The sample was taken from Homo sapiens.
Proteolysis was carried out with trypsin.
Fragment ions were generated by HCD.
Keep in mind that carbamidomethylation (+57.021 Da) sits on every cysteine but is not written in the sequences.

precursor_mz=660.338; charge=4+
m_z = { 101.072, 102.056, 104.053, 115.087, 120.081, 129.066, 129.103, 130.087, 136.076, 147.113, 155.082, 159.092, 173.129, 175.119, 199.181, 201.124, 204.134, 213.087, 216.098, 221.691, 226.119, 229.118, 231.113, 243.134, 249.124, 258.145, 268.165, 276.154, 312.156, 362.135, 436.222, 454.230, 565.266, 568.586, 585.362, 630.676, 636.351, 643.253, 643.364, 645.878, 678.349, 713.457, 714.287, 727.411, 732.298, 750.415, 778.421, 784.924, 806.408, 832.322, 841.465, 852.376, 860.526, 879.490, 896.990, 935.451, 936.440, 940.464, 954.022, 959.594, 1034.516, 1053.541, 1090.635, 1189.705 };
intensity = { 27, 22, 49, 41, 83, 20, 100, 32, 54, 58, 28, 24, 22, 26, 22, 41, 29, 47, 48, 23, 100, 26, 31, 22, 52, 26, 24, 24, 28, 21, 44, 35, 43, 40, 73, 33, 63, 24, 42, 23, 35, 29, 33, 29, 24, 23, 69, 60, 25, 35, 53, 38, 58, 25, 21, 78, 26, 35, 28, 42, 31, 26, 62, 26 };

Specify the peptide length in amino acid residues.
Peptide length = 24 residues.

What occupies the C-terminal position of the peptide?
Lysine (K).

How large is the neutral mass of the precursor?
The neutral mass is 2637.323 Da, from (m/z − 1.00728) × 4.

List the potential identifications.
GGTNAEMAPQIDYTVMVFKPIVEK (0.99)

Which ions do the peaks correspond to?
immonium Q 101.072, immonium E 102.056, immonium M 104.053, immonium F 120.081, y1-H2O 129.103, y1-NH3 130.087, immonium Y 136.076, y1 147.113, internal-TV-CO 173.129, internal-TV 201.124, b3 216.098, internal-PQ 226.119, internal-ID 229.118, y2-H2O 258.145, y2 276.154, internal-PQID 454.230, y5 585.362, y16³⁺ 636.351, b7-H2O 643.253, y11²⁺ 645.878, y6 713.457, b8-H2O 714.287, y12²⁺ 727.411, b8 732.298, y13²⁺ 784.924, y14²⁺ 841.465, y7 860.526, y15-NH3²⁺ 896.990, y16²⁺ 954.022, y8 959.594, y9 1090.635, y10 1189.705

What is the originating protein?
RNA 3'-terminal phosphate cyclase (RTCA, O00442), residues 123 to 146.